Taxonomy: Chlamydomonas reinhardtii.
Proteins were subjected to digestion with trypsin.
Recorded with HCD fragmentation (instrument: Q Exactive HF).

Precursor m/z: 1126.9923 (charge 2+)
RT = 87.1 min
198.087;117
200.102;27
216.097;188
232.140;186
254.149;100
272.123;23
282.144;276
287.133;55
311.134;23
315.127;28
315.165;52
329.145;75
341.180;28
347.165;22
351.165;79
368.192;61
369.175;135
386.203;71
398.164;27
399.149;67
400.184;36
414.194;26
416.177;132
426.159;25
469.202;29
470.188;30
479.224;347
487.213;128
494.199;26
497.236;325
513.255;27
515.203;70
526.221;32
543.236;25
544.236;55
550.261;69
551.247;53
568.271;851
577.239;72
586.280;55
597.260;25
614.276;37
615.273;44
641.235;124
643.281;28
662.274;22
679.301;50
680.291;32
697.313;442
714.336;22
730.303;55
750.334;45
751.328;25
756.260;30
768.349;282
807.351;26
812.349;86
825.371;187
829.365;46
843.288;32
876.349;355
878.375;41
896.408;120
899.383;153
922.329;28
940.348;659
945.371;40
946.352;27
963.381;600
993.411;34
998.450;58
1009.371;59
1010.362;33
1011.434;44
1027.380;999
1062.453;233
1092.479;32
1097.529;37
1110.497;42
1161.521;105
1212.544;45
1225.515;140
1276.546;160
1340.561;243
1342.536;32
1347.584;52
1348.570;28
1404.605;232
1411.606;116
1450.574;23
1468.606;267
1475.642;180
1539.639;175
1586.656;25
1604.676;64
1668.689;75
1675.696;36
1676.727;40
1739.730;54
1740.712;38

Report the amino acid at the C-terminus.
Arginine, written R.

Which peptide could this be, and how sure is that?
QAVSQAEAGADVVSPSDM(ox)M(ox)DGR
Posterior probability: 99%

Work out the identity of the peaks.
232.14 y2; 347.17 y3; 494.20 y4; 641.24 y5; 756.26 y6; 843.29 y7; 940.35 y8; 1027.38 y9; 1225.52 y11; 1340.56 y12; 1411.61 y13; 1468.61 y14; 1539.64 y15; 1668.69 y16; 1739.73 y17; 200.10 b2; 386.20 b4; 714.34 b7; 577.24 y5-CH4SO; 876.35 y8-CH4SO; 922.33 y8-H2O; 963.38 y9-CH4SO; 1009.37 y9-H2O; 1010.36 y9-NH3; 1062.45 y10-CH4SO; 1161.52 y11-CH4SO; 1276.55 y12-CH4SO; 662.27 y12-NH3(2+); 1347.58 y13-CH4SO; 1404.61 y14-CH4SO; 1450.57 y14-H2O; 1475.64 y15-CH4SO; 1604.68 y16-CH4SO; 282.14 b3-NH3; 368.19 b4-H2O; 369.18 b4-NH3; 497.24 b5-NH3; 568.27 b6-NH3; 697.31 b7-NH3; 768.35 b8-NH3; 825.37 b9-NH3; 896.41 b10-NH3; 1011.43 b11-NH3; 1110.50 b12-NH3; 198.09 internal-SQ-H2O; 216.10 internal-SQ; 272.12 internal-AEA; 287.13 internal-SQA; 311.13 internal-QAE-H2O; 315.13 internal-AGAD; 315.17 internal-VSQ; 329.15 internal-QAE; 400.18 internal-QAEA; 416.18 internal-SQAE

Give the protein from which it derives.
Delta-aminolevulinic acid dehydratase, chloroplastic (HEMB, Q42682), residues 206 to 227; number of other genes with the same peptide: 1.

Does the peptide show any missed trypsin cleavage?
No missed cleavages.

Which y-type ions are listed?
y2, y3, y4, y5, y6, y7, y8, y9, y11, y12, y13, y14, y15, y16 and y17.